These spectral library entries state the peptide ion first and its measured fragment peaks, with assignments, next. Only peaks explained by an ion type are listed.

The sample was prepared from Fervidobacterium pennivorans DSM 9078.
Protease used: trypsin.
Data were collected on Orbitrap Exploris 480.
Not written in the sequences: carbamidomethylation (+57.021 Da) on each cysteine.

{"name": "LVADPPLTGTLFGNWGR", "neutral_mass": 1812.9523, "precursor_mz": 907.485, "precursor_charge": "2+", "x": [120.0806,175.1191,185.1644,213.1599,284.1966,308.1973,589.2835,659.8469,708.3745,849.4291,1007.5088,1108.5554,1221.6375,1318.6915,1415.7443], "height": [57,11,50,43,9,7,9,12,100,7,28,26,11,39,48], "assignment": ["immonium F","y1+","a2+","b2+","b3+","int. PPL","y5+","y12++","y13++","y7+","y9+","y10+","y11+","y12+","y13+"]}
Confidence in the match: 99%

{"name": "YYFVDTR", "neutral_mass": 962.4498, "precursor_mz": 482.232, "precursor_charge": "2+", "x": [120.0809,136.0758,158.0927,175.1191,217.0830,219.1497,247.1444,259.1401,276.1670,283.1446,299.1392,311.1397,327.1341,374.1664,391.1936,490.2622,620.3074,637.3306,800.3943], "height": [14,100,2,7,1,6,2,3,46,2,34,2,6,2,5,9,1,39,13], "assignment": ["immonium F","immonium Y","y1-NH3+","y1+","int. DT","int. FV-CO","int. FV","y2-NH3+","y2+","int. YF-CO","a2+","int. YF","b2+","y3-NH3+","y3+","y4+","y5-NH3+","y5+","y6+"]}
Confidence in the match: 99%

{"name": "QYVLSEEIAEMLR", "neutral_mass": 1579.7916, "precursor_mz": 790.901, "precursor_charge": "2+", "x": [136.0755,157.1334,173.1278,175.1190,183.1128,185.1286,201.1230,264.1340,274.1185,292.1288,373.1860,374.1702,391.1955,419.2454,548.2870,619.3223,732.4070,781.8961,861.4492,990.4926,1059.5088,1077.5238,1190.6082,1289.6772], "height": [47,15,12,22,8,11,29,43,30,36,21,21,30,8,13,21,21,24,28,33,7,100,81,58], "assignment": ["immonium Y","int. IA-CO","int. LS-CO","y1+","int. LS-H2O","int. IA","int. LS","a2+","b2-H2O+","b2+","b3-H2O+","b3-NH3+","b3+","y3+","y4+","y5+","y6+","precursor-H2O++","y7+","y8+","y9-H2O+","y9+","y10+","y11+"]}
Confidence in the match: 99%

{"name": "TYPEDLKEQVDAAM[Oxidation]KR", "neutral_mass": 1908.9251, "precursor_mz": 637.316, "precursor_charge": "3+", "x": [136.0755,175.1188,199.1072,227.1021,237.1231,242.1871,265.1181,342.1294,455.2120,521.2872,549.2778,583.3079,592.3204,596.3047,643.3495,652.8506,707.3500,710.3664,774.8864,791.4144,806.4164,814.9047,823.4127,934.4808,999.5228,1063.5176,1127.6193], "height": [18,11,9,8,100,5,10,18,9,4,37,4,10,5,7,6,14,12,11,21,8,4,37,7,11,16,4], "assignment": ["immonium Y","y1+","int. PE-CO","int. PE","a2+","int. LK","b2+","int. PED","int. PEDL","y4+","y14+++","int. PEDLK","y5+","y10++","y6-CH4SO+","y11++","y6+","y12++","y13++","y14-CH4SO++","y7+","y14-NH3++","y14++","y8+","y9-CH4SO+","y9+","y10-CH4SO+"]}
Confidence in the match: 99%